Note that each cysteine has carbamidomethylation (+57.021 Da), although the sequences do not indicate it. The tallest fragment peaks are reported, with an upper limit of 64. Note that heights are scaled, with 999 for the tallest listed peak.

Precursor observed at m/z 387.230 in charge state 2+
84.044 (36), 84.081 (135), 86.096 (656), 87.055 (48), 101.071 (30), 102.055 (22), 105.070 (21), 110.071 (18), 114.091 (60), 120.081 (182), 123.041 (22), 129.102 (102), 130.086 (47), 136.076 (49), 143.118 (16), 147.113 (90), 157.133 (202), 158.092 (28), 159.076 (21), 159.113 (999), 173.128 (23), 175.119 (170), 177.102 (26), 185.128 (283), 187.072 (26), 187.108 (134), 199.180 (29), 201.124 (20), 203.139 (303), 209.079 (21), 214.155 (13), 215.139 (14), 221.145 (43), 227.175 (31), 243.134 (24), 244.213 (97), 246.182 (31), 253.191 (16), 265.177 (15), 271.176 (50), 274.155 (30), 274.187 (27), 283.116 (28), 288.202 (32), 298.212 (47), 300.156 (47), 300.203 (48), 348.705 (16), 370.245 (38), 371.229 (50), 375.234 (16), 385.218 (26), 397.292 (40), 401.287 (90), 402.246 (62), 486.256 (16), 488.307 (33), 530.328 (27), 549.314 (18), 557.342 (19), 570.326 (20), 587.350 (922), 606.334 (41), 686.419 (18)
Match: SVGEILR [99%]
Theoretical neutral mass: 772.4443 Da; Cleavages seen: 6 of 6; Observed mass: 772.445 Da; Stretches of unproven order: none
Fragment annotation: 84.044 -> Imm-E-18, 86.096 -> Imm-L/I, 102.055 -> Imm-E, 158.092 -> y1-17, 159.076 -> GE-28 internal, 159.113 -> a2, 175.119 -> y1, 187.072 -> GE internal, 187.108 -> b2, 199.180 -> IL-28 internal, 215.139 -> EI-28 internal, 227.175 -> IL internal, 243.134 -> EI internal, 271.176 -> y2-17, 288.202 -> y2, 300.156 -> GEI internal, 401.287 -> y3, 486.256 -> b5, 530.328 -> y4, 570.326 -> y5-17, 587.350 -> y5, 686.419 -> y6

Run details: The material is from Entamoeba histolytica HM-1:IMSS. DSP crosslinking, anti-HA agarose immunoprecipitation, HA-peptide elution; SP3 cleanup, reduction/alkylation, on-bead trypsin digestion; nanoLC C18 reverse-phase, Orbitrap Fusion Lumos DDA with HCD; Mascot/Scaffold search. Conditions of this sample: strain: HM-1:IMSS; material: trophozoites; genotype: HA-EhRacM overexpression; treatment: DSP crosslinking; medium: BIS medium; extract: anti-HA co-immunoprecipitation eluate. Cleavage enzyme: trypsin. The experiment used Orbitrap Fusion Lumos as its mass spectrometer.